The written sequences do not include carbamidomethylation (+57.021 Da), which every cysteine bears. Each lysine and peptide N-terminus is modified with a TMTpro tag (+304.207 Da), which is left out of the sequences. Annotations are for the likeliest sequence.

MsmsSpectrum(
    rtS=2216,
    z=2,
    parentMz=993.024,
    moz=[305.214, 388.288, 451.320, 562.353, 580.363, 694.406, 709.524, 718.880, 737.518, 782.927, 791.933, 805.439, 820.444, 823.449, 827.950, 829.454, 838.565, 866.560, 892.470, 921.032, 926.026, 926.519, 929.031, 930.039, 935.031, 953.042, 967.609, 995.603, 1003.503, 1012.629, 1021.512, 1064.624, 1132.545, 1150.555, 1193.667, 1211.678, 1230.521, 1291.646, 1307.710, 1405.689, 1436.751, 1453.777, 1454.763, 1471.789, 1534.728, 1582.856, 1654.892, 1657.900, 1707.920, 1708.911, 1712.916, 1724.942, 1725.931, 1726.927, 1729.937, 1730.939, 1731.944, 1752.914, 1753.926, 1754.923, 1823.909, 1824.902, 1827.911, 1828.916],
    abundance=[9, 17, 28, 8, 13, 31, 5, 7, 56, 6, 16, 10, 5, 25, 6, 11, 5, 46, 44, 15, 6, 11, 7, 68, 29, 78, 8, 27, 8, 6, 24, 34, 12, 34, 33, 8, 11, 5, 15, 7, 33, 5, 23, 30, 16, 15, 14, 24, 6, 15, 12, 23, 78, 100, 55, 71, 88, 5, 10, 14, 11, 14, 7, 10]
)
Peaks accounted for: 451.320 (y1 +K) | 580.363 (y2 +E) | 694.406 (y3 +N) | 823.449 (y4 +E) | 737.518 (b1 +K) | 866.560 (b2 +E) | 995.603 (b3 +E) | 1291.646 (b5 +S(ph)E) | 1405.689 (b6 +N) | 1534.728 (b7 +E) | 562.353 (y2-H2O) | 805.439 (y4-H2O) | 892.470 (y5-H3PO4) | 1021.512 (y6-H3PO4) | 1150.555 (y7-H3PO4) | 1230.521 (y7-H2O) | 1064.624 (b4-H3PO4) | 1193.667 (b5-H3PO4) | 1307.710 (b6-H3PO4) | 1436.751 (b7-H3PO4) | 718.880 (b7-H3PO4++) | 709.524 (a1) | 838.565 (a2) | 967.609 (a3) | 305.214 (intact tag)
Best candidate: KEES(ph)ENEK (confidence 0.99)
PTMs: phosphorylation on S4
Theoretical neutral mass: 1984.0336 Da
Intensity explained: 36%
Cleavages seen: 7 of 7
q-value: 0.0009
From protein: Amino acid transporter, putative (PF3D7_1231400, Q8I5A6)
Position in protein: 719-726
Taxon: Plasmodium falciparum
Measured neutral mass: 1984.033 Da
Order not shown by the fragments: none

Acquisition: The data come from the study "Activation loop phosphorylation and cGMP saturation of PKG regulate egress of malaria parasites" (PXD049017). Origin (species): Plasmodium falciparum 3D7. Sample conditions: strain: 3D7; material: schizonts; treatment: compound 2 for 2 h then washout for 15 min; extract: phosphopeptides (SMOAC TiO2 and Fe-NTA), high pH reversed-phase fraction; tmt mix: PKG-GFP control, pkg T695A and pkg T695E lines (rapamycin treated), 3 biological x 2 technical replicates; fraction: 4. Digestion enzyme: trypsin. The measurements used Orbitrap Eclipse as the mass spectrometer and CID for fragmentation.